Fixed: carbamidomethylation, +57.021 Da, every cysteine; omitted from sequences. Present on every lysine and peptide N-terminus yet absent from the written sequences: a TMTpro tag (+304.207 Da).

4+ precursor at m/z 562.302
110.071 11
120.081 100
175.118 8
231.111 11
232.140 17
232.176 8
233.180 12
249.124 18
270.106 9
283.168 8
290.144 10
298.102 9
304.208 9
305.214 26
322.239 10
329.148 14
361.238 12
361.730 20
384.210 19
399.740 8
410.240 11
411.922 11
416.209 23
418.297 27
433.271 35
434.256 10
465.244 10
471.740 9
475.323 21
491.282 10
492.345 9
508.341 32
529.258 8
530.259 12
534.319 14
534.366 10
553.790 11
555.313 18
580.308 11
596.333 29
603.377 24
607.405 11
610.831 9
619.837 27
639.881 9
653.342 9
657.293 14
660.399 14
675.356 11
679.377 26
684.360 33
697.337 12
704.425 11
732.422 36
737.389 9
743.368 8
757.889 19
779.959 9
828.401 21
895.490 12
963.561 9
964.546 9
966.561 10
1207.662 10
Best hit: LGQEFEETTADNRK
Est. probability: 99%
Modifications: only the fixed ones; Formula: C84[13C]14H158N22[15N]4O33; Theoretical neutral mass: 2245.1836 Da; Bonds covered: 8 of 13; From protein: Myelin P2 protein (PMP2, P02689); Species: Homo sapiens
Interpreted peaks: 361.24 y3^2+; 555.31 y7^2+; 619.84 y8^2+; 684.36 y9^2+; 757.89 y10^2+; 418.30 b1; 475.32 b2; 603.38 b3; 732.42 b4; 704.43 y3-NH3; 410.24 y4-NH3^2+; 610.83 y8-H2O^2+; 675.36 y9-H2O^2+; 120.08 immonium F; 305.21 cleaved tag

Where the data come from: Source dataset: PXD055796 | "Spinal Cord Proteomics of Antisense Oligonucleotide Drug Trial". Species of origin: Homo sapiens. Conditions of this sample: run type: fraction series; material: spinal cord tissue; extract: high-pH reversed-phase peptide fraction; fraction: 87. The protein sample was treated with trypsin for digestion. Mass spectrometer Orbitrap Astral, fragmentation HCD.